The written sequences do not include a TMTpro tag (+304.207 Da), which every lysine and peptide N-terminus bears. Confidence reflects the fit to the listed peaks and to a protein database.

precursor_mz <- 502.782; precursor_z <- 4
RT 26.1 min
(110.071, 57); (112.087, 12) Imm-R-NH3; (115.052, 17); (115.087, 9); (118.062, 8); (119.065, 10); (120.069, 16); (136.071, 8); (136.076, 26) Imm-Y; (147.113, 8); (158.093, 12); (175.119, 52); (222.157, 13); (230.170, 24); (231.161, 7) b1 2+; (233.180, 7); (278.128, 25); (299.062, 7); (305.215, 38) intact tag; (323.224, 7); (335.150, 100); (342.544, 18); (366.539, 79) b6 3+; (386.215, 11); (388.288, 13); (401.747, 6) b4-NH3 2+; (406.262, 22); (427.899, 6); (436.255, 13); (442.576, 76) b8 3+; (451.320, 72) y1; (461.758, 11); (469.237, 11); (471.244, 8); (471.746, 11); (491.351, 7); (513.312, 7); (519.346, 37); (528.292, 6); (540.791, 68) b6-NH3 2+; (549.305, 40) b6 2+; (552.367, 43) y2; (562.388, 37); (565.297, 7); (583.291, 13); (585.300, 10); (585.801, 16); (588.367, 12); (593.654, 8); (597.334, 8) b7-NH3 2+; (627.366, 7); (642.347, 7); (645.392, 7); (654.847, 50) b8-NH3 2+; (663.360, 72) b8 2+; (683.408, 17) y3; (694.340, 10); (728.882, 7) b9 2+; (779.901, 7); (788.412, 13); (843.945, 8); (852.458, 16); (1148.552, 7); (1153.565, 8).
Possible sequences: {"RTTRYDIDMTK": "99%"}
Modifications: only the fixed ones
Chemical formula: C74[13C]14H148N20[15N]4O26S
Calculated mass: 2007.1068 Da
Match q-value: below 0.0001
Residues the ladder does not order: T2-D6, I7-D8

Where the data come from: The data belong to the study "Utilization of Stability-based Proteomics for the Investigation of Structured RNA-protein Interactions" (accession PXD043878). Biological source: Homo sapiens. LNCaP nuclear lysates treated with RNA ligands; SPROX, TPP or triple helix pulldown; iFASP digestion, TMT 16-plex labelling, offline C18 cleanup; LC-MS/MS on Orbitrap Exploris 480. The sample: strain: LNCaP; material: nuclear lysate. The enzyme used for digestion was trypsin. MS/MS on Orbitrap Exploris 480, fragmentation by HCD.